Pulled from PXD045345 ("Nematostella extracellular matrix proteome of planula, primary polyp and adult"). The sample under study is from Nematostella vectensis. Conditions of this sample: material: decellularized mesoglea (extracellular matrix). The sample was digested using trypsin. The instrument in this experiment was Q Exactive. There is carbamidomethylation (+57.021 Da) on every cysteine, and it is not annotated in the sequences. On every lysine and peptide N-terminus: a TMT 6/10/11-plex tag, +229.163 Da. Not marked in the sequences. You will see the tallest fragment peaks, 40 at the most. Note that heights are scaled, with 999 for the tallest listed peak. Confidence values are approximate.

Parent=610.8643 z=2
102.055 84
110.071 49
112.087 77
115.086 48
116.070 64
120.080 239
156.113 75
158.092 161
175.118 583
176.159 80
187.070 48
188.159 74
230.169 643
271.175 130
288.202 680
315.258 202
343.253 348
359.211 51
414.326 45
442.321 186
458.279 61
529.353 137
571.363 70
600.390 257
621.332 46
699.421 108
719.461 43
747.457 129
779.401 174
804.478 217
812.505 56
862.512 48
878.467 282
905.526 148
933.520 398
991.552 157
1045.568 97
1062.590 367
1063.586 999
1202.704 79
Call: LVSAFGELR, probability 0.99
Mods: only the fixed ones
Error: +1.1 ppm
Intensity explained: 68%
Bond coverage: 8 of 8
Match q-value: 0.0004
Protein's organism: Nematostella vectensis
Order taken from the database: none
Ion assignments: 102.055 = imm(E), 112.087 = imm(R-NH3), 120.080 = imm(F), 158.092 = y1-NH3, 175.118 = y1, 187.070 = GE internal, 230.169 = cleaved tag, 271.175 = y2-NH3, 288.202 = y2, 315.258 = a1, 343.253 = b1, 414.326 = a2, 442.321 = b2, 529.353 = b3, 600.390 = b4, 621.332 = y5, 719.461 = a5, 747.457 = b5, 779.401 = y7, 804.478 = b6, 878.467 = y8, 905.526 = a7, 933.520 = b7